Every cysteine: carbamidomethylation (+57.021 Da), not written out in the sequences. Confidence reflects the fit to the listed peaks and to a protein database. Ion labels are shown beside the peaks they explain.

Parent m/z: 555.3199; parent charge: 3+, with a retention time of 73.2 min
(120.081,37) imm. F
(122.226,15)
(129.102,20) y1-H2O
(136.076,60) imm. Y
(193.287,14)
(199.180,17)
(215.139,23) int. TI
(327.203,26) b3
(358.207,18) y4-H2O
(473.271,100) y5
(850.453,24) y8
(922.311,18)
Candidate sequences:
1) VVQFQVLYTIPTGAK	0.60
Measured neutral mass: 1662.938 Da

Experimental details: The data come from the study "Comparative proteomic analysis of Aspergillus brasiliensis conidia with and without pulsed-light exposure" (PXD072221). Organism: Aspergillus brasiliensis CBS 101740. Experimental condition: strain: CBS 101740; material: conidia; treatment: untreated control; dose: 0 J/cm2. Digest: trypsin. Instrument for these spectra: Q Exactive HF.